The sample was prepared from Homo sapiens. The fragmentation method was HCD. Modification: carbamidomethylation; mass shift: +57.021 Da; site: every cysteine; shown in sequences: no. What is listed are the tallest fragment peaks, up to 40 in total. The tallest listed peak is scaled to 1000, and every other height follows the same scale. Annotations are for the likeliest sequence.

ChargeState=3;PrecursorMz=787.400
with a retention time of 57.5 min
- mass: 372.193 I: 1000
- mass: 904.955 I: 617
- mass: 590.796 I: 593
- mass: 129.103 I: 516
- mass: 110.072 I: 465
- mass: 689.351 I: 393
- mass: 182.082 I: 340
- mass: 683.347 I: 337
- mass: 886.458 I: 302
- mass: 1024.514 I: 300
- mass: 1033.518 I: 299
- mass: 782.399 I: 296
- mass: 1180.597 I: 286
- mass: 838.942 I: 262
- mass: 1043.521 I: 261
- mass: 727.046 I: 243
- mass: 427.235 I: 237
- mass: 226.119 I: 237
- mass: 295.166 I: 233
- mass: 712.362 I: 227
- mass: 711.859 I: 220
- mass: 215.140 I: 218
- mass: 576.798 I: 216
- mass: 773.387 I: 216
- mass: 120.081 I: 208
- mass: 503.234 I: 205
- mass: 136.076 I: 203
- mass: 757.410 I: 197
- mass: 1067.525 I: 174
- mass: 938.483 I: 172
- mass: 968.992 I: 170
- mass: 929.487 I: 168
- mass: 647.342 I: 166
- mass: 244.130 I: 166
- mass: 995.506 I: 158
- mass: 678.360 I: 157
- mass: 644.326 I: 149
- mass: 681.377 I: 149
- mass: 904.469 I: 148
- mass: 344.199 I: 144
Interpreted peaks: y1 +Y (182.082) | y2 +I (295.166) | y8 (938.483) | y9 +E (1067.525) | y16^2 (929.487) | b3 +(-17.03)-QFL (372.193) | b4 +M (503.234) | b9 (1043.521) | b10 +H (1180.597) | b10^2 (590.796) | b11^2 +L (647.342) | b12^2 +E (711.859) | b16^2 (904.955) | b17^2 +K (968.992) | b18^2 +E (1033.518) | b18-H2O^2 (1024.514) | a3 (344.199) | internal DK (244.130) | imm. H (110.072) | imm. F (120.081) | imm. Y (136.076) | b12^2 13C (712.362)
Best hit: (-17.03)-QFLMSDKPLHLEASLDKEIY
How sure: confident
Mods: cyclisation to pyroglutamate on the N-terminus | Molecular formula: C108H166N24O33S | Monoisotopic mass: 2359.1770 Da | Cleavages seen: 10 of 19 | Protein: Beta-arrestin-1 (ARRB1, P49407) | Protein's organism: Homo sapiens